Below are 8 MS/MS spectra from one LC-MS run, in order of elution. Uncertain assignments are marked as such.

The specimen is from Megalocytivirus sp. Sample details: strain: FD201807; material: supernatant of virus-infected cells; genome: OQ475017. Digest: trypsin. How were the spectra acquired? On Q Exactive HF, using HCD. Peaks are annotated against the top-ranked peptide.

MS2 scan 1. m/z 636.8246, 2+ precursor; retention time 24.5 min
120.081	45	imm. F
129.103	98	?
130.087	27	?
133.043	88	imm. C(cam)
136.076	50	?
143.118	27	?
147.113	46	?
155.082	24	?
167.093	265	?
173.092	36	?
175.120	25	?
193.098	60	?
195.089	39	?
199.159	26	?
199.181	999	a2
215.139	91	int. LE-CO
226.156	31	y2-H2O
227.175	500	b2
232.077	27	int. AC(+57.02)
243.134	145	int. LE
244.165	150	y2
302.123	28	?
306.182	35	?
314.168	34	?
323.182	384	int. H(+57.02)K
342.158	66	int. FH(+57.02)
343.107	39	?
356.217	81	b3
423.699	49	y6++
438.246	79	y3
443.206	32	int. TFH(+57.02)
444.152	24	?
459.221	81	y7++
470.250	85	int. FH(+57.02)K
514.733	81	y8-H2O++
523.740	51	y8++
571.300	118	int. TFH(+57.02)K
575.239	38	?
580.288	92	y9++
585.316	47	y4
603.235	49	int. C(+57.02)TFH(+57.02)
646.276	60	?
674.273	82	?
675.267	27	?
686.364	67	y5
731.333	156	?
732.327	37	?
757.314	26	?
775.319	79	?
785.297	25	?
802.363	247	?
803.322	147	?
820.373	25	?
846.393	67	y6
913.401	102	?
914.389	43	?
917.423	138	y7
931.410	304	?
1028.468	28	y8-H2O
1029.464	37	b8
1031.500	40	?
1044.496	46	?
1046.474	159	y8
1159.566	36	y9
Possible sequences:
- LLEAC(+57.02)TFH(+57.02)KP, 0.75

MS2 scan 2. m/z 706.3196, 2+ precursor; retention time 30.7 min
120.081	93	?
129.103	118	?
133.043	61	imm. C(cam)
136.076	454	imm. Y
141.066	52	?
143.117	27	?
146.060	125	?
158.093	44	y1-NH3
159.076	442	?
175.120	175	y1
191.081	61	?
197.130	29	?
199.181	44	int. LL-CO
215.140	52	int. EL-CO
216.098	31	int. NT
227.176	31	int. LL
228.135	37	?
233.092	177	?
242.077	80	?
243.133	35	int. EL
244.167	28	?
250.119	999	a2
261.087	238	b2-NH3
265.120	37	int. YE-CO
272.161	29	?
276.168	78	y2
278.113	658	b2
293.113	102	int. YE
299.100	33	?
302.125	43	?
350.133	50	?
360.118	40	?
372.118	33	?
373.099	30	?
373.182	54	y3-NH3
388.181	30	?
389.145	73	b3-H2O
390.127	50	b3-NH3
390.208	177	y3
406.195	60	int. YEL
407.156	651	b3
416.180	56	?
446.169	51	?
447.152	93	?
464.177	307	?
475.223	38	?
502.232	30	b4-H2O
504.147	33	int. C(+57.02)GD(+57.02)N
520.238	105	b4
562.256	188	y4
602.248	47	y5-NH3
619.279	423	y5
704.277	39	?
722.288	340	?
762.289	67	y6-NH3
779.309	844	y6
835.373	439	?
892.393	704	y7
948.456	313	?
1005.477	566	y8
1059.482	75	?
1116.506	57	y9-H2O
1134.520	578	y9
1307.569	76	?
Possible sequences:
- NYELLC(+57.02)GD(+57.02)NTR, 0.90
PTMs: carbamidomethylation on C6 and carbamidomethylation on D8
Cleavages seen: 9 of 10
Species: Bos taurus

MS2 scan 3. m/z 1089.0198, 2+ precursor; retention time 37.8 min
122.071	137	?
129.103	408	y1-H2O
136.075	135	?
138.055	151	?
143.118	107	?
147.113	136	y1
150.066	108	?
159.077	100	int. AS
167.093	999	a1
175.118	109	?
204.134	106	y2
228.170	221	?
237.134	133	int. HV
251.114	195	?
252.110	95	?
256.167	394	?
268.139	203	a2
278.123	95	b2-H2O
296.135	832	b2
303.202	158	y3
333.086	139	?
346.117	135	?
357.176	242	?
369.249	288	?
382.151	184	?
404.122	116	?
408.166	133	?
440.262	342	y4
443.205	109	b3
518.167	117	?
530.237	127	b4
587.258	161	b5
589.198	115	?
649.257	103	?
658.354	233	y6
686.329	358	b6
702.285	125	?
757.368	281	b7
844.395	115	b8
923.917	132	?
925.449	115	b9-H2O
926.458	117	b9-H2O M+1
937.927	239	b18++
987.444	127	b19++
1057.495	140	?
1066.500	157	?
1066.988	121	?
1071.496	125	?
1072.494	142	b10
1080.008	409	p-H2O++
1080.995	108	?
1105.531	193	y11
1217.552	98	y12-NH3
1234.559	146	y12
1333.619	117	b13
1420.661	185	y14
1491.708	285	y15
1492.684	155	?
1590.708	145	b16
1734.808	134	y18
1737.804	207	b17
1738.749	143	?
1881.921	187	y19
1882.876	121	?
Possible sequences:
- H(+57.02)TFSGVASVESSSGEAFHVGK, 0.65
- (+57.02)-HTFSGVASVESSSGEAFHVGK, 0.10

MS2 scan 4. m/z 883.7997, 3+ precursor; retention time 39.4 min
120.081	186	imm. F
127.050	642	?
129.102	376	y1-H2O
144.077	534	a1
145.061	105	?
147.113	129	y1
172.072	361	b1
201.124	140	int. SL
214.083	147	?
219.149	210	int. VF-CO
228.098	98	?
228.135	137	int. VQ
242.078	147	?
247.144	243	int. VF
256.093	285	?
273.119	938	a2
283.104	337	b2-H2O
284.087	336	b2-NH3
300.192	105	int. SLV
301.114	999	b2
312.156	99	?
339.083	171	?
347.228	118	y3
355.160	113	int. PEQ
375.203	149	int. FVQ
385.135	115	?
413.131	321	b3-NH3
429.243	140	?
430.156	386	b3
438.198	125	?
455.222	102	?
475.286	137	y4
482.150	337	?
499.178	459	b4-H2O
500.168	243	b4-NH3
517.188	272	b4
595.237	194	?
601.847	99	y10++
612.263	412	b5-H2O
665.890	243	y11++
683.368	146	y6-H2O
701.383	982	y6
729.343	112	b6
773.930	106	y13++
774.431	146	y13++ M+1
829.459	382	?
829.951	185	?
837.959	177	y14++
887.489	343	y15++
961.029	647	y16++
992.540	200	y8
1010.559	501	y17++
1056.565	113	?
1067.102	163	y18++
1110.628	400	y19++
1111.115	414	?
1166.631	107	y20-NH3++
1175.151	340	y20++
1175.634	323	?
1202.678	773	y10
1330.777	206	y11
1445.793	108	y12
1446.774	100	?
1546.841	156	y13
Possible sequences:
- (+57.02)-NEESLVFVQTDKPIYKPEQTVK, 0.80
- NE(+57.02)ESLVFVQTDKPIYKPEQTVK, 0.10
Species: Bos taurus

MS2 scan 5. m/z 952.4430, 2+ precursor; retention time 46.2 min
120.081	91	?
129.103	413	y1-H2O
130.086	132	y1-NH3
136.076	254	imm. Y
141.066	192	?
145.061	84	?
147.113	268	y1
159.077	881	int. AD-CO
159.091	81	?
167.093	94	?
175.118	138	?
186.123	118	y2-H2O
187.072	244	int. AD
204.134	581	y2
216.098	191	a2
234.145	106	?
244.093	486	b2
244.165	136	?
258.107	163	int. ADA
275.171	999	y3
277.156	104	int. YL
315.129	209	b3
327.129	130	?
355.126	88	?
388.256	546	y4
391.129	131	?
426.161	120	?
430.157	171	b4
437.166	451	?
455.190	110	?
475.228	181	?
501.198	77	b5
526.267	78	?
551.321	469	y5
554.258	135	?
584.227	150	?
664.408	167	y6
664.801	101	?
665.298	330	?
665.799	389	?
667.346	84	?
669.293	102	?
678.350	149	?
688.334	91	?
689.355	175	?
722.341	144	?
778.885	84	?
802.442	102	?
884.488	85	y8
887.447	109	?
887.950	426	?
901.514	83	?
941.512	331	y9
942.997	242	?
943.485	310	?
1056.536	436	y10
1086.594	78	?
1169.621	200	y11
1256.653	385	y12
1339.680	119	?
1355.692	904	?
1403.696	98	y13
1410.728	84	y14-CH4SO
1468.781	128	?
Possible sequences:
- (+57.02)-GEADAM(+15.99)SLDGGYLYIAGK, 0.30
- GE(+57.02)ADAM(+15.99)SLDGGYLYIAGK, 0.30
- GEAD(+57.02)AM(+15.99)SLDGGYLYIAGK, 0.15

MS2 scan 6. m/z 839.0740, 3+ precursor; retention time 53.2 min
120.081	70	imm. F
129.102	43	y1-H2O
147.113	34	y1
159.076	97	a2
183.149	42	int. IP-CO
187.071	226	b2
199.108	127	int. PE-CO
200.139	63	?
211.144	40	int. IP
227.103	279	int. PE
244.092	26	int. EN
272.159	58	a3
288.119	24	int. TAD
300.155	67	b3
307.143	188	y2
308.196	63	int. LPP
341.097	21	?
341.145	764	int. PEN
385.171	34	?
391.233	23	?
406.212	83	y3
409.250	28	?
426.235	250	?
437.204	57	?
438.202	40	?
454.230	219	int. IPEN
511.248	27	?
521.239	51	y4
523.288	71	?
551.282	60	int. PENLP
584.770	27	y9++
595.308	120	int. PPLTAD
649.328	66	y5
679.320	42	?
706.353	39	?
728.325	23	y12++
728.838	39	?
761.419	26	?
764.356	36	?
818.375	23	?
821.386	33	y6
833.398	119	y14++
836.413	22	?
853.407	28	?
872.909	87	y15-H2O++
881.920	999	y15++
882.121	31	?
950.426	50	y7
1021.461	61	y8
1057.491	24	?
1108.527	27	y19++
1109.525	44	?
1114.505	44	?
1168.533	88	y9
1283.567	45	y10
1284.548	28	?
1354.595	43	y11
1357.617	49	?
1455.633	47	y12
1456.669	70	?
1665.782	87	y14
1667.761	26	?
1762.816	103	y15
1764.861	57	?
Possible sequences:
- DAIPENLPPLTADFAED(+57.02)KDVC(+57.02)K, 0.40
- DAIPENLPPLTADFAE(+57.02)DKDVC(+57.02)K, 0.20
- DAIPENLPPLTADFAEDK(+57.02)DVC(+57.02)K, 0.10

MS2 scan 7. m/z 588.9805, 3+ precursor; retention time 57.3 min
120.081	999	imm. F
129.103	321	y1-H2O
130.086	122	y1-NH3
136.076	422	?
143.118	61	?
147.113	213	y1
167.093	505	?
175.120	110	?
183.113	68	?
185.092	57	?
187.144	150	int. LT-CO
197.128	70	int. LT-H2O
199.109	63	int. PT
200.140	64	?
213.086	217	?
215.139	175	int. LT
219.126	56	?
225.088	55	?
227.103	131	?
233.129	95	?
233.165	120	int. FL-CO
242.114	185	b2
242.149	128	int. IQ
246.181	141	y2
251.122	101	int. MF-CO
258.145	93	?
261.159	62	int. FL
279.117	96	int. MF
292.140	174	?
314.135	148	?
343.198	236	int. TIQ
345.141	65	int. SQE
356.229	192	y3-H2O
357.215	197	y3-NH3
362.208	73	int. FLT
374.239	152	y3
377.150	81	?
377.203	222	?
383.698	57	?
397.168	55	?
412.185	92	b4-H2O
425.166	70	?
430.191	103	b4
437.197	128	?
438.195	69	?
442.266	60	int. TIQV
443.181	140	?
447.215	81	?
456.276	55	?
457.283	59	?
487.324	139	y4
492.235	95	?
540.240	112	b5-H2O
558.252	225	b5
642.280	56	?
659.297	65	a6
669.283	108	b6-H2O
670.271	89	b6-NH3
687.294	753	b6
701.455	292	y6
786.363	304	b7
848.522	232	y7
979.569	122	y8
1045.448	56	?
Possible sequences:
- (+57.02)-SPTSQEVMFLTIQVK, 0.70

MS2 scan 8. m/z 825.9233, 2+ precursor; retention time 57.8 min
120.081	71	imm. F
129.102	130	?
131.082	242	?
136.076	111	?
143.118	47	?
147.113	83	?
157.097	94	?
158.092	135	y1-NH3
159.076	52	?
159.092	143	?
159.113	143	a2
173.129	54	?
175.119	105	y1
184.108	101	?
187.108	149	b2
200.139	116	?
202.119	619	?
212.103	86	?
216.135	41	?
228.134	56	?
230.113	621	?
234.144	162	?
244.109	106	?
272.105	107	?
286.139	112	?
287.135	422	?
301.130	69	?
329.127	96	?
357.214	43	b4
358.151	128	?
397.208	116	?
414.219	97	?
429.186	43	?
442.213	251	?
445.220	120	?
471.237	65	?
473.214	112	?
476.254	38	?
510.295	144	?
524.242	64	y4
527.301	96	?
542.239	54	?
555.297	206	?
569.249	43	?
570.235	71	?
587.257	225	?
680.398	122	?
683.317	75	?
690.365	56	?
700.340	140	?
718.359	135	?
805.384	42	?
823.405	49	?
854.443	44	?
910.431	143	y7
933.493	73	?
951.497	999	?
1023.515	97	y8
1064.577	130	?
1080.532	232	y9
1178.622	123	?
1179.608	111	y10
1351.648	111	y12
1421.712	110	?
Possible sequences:
- SVLGDVGITE(+57.02)VFSDR, 0.65
- SVLGDVGITEVFSD(+57.02)R, 0.10